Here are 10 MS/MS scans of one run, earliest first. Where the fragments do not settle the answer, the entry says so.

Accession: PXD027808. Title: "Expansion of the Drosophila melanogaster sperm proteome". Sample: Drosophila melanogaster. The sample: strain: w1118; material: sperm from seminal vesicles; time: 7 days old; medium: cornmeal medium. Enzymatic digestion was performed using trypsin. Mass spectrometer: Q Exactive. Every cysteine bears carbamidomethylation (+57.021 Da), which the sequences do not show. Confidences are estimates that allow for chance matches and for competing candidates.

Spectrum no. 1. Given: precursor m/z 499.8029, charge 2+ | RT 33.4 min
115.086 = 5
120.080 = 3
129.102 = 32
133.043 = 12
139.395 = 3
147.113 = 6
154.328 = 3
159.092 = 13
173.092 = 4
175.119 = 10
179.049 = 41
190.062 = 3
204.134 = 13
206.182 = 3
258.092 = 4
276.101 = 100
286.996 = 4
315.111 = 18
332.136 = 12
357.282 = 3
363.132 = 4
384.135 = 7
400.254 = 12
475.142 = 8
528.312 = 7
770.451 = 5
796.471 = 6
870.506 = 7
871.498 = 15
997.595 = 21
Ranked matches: {"KTQLGAPVGK": "very likely, 90%"}
Theoretical neutral mass: 997.5920 Da; Bond coverage: 5 of 9
Peak labels: y1-H2O = 129.102; y1 = 147.113; y2 = 204.134; y4 = 400.254; b5 = 528.312; y9 = 870.506

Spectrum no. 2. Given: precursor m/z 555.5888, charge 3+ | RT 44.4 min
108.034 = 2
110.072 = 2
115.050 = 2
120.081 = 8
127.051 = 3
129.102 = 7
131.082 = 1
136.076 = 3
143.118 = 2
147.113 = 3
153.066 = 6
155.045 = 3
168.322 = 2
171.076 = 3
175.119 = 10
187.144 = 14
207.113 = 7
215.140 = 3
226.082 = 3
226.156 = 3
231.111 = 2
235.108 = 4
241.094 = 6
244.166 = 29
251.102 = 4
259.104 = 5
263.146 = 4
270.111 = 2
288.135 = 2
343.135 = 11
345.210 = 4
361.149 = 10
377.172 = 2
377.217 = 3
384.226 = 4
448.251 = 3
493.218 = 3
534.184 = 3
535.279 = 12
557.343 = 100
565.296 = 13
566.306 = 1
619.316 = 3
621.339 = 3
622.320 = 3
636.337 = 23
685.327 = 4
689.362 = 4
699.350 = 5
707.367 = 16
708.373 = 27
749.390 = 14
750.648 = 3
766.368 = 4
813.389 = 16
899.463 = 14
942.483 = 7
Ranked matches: {"NQPSFGPGDETSATTR": "very likely, 90%"}
Theoretical neutral mass: 1663.7438 Da; Bond coverage: 5 of 15
Peak labels: imm. F = 120.081; y1 = 175.119; b2-NH3 = 226.082; y3 = 377.217; y4 = 448.251; y5 = 535.279; y6-NH3 = 619.316; y6 = 636.337

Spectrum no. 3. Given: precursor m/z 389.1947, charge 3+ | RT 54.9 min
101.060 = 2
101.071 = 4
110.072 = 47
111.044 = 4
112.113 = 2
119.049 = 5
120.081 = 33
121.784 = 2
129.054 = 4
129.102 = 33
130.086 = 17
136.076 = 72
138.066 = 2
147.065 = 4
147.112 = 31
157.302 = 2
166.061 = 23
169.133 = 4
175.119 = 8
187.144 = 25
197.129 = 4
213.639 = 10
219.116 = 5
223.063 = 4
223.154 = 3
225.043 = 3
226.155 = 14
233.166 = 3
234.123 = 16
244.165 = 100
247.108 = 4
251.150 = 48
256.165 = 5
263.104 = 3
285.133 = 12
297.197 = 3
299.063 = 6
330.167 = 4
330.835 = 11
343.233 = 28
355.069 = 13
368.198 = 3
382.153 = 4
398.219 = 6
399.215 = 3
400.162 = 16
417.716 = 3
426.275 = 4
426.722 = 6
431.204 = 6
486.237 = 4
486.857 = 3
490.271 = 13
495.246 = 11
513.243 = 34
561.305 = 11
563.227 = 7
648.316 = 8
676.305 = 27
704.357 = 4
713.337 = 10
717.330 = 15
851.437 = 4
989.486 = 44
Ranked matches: {"IHFDYM(ox)VPK": "near certain, 99%"}
Theoretical neutral mass: 1164.5638 Da; Bond coverage: 7 of 8
Peak labels: imm. H = 110.072; imm. F = 120.081; y1-H2O = 129.102; y1-NH3 = 130.086; imm. Y = 136.076; y1 = 147.112; VP-CO internal = 169.133; VP internal = 197.129; M(ox)V-CO internal = 219.116; a2 = 223.154; y2-H2O = 226.155; y2 = 244.165; M(ox)V internal = 247.108; b2 = 251.150; FD internal = 263.104; HF internal = 285.133; y3 = 343.233; b3 = 398.219; HFD internal = 400.162; y4 = 490.271; b4 = 513.243; HFDY internal = 563.227; a5 = 648.316; b5 = 676.305; y6-CH4SO = 704.357

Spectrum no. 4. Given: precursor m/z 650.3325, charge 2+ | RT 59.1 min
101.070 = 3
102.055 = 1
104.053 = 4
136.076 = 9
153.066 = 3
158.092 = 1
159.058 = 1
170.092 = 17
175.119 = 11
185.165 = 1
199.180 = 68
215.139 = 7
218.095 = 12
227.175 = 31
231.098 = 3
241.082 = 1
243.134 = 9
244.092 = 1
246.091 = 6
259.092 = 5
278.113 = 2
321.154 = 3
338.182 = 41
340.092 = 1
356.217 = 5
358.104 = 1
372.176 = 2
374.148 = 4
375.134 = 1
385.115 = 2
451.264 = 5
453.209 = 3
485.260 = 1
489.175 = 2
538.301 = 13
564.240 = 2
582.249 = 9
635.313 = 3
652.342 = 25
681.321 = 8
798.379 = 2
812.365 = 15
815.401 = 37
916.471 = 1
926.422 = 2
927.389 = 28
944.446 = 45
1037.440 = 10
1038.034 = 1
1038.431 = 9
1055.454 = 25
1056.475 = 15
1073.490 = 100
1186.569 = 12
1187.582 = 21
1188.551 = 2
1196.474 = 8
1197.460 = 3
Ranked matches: {"ILEEYNSIYR": "near certain, 99%"}
Theoretical neutral mass: 1298.6507 Da; Bond coverage: 9 of 9
Peak labels: imm. E = 102.055; imm. Y = 136.076; y1-NH3 = 158.092; y1 = 175.119; a2 = 199.180; LE-CO internal = 215.139; b2 = 227.175; EE-CO internal = 231.098; EE-H2O internal = 241.082; LE internal = 243.134; EE internal = 259.092; YN internal = 278.113; y2-NH3 = 321.154; y2 = 338.182; b3 = 356.217; LEE internal = 372.176; y3 = 451.264; b4 = 485.260; y4 = 538.301; y5-NH3 = 635.313; y5 = 652.342; y6-NH3 = 798.379; y6 = 815.401; y7 = 944.446; y8 = 1073.490; y9 = 1186.569
Apparently also in the isolation window: NMQDMVEDYR (2+, m/z 650.77): b2 = 246.091; b3 = 374.148; y3 = 453.209; b4 = 489.175; y4 = 582.249; y5 = 681.321; y6 = 812.365; y7 = 927.389

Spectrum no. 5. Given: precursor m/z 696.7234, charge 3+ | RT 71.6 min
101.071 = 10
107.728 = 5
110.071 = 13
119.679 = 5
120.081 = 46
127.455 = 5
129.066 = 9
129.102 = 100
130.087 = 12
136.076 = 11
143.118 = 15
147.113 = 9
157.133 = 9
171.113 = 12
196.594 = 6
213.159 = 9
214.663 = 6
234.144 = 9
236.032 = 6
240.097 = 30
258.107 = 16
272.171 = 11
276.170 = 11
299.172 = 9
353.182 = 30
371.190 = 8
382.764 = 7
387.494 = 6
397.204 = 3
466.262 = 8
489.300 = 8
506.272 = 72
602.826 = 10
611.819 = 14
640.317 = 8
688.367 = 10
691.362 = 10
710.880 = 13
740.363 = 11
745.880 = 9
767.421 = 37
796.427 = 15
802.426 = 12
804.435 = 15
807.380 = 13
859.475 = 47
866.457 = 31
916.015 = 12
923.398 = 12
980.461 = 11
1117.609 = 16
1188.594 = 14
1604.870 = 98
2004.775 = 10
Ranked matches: {"EQLLAIVVAHERPDLQEK": "very likely, 90%"}
Theoretical neutral mass: 2087.1375 Da; Bond coverage: 7 of 17
Peak labels: imm. Q = 101.071; imm. H = 110.071; y1-H2O = 129.102; y1-NH3 = 130.087; y1 = 147.113; b2-H2O = 240.097; b2 = 258.107; b3-H2O = 353.182; b3 = 371.190; b4-H2O = 466.262; y10++ = 611.819; y12++ = 710.880; y13++ = 767.421; y15++ = 859.475; y16++ = 916.015; y14 = 1604.870

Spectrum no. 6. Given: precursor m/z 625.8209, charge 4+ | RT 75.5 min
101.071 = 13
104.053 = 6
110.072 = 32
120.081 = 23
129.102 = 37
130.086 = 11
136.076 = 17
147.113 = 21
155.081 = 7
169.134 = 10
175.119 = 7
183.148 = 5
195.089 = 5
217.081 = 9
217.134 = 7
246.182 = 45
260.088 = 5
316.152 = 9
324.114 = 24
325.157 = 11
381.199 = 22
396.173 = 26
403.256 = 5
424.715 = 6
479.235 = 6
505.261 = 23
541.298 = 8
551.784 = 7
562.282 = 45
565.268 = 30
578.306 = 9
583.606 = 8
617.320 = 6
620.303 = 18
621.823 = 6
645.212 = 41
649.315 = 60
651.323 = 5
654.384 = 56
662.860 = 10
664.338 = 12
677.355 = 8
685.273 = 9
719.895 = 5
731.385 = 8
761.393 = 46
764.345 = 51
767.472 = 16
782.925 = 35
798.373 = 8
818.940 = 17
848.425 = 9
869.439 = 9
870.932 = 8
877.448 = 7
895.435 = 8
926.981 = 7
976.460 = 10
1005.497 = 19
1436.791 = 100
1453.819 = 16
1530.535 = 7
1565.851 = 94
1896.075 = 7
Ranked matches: {"KPISDILSQFHGLQATDSGSGDVK": "very likely, 90%"}
Theoretical neutral mass: 2499.2605 Da; Bond coverage: 11 of 23
Peak labels: imm. Q = 101.071; imm. H = 110.072; imm. F = 120.081; y1-H2O = 129.102; y1-NH3 = 130.086; y1 = 147.113; HG internal = 195.089; TD internal = 217.081; y2 = 246.182; DSG internal = 260.088; y7-H2O++ = 316.152; y7++ = 325.157; y5 = 505.261; b5 = 541.298; y6 = 562.282; y7 = 649.315; b6 = 654.384; y8 = 764.345; b7 = 767.472; b14++ = 782.925; b13 = 1436.791
Apparently also in the isolation window: NNLHVVMSMSPVGDAFR (3+, m/z 625.31): y1 = 175.119; b4 = 479.235; b5 = 578.306; y6 = 664.338; y7 = 761.393; y8 = 848.425

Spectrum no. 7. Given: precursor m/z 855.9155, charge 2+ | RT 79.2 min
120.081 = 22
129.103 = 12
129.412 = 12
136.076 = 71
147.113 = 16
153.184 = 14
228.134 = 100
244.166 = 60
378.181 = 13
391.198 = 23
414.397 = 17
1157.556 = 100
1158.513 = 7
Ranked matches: {"LNYYDQLADELEPK": "very likely, 90%"}
Theoretical neutral mass: 1709.8148 Da; Bond coverage: 4 of 13
Peak labels: y1-H2O = 129.103; imm. Y = 136.076; y1 = 147.113; b2 = 228.134; y2 = 244.166; b3 = 391.198

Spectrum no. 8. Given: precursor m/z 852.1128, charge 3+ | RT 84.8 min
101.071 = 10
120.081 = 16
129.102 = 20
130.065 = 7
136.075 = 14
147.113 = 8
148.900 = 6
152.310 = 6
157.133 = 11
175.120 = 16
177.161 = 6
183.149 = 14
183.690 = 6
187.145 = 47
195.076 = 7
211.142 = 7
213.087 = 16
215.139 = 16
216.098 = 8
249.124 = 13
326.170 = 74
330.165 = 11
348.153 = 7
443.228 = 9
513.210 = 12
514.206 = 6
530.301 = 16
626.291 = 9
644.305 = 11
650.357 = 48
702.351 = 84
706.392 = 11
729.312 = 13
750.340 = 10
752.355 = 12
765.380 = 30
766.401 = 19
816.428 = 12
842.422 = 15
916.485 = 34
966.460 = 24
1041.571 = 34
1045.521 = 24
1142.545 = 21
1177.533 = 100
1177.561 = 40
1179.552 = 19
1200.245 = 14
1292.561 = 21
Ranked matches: {"TLDLDLKLEPEEIETLGDQINR": "very likely, 90%"}
Theoretical neutral mass: 2553.3174 Da; Bond coverage: 8 of 21
Peak labels: imm. Q = 101.071; y1 = 175.120; a2 = 187.145; b2 = 215.139; b3 = 330.165; y4 = 530.301; y6 = 702.351; y8 = 916.485; b9 = 1041.571; y9 = 1045.521

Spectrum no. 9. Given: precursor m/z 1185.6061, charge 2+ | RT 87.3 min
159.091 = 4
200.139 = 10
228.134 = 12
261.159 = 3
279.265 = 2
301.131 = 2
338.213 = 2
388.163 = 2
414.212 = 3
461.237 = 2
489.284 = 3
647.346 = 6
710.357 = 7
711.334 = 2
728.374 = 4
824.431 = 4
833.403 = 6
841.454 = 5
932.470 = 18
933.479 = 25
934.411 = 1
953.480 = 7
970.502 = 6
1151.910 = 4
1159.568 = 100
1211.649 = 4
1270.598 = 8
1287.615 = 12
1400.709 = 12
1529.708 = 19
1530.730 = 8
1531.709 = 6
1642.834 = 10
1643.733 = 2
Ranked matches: {"NIWNSLIELQPQTGEGTGGISR": "very likely, 90%"}
Theoretical neutral mass: 2369.1975 Da; Bond coverage: 10 of 21
Peak labels: imm. W = 159.091; a2 = 200.139; b2 = 228.134; WN internal = 301.131; WNS internal = 388.163; b3 = 414.212; y5 = 489.284; y7 = 647.346; b6-H2O = 710.357; b6 = 728.374; b7-NH3 = 824.431; y9 = 833.403; b7 = 841.454; b8-NH3 = 953.480; b8 = 970.502; y12 = 1159.568; b10 = 1211.649; y13-NH3 = 1270.598; y13 = 1287.615; y14 = 1400.709; y16 = 1642.834

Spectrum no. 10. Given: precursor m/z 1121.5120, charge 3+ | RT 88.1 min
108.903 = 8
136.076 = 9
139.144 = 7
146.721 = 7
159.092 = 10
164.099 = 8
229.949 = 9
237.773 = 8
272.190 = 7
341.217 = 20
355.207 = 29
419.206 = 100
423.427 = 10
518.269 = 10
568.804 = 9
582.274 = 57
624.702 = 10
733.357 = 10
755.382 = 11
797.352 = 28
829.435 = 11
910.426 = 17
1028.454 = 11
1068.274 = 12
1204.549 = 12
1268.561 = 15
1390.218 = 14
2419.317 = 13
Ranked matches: {"LVQAMETIDQINEEETSYGWDLSQYPM(ox)R": "toss-up, 60%", "another sequence or form": "toss-up, 40%"}
Peak labels: imm. Y = 136.076; imm. W = 159.092; b3 = 341.217; y3-CH4SO = 355.207; y3 = 419.206; y4-CH4SO = 518.269; y4 = 582.274; y6-CH4SO = 733.357; b7-H2O = 755.382; y6 = 797.352; y10 = 1268.561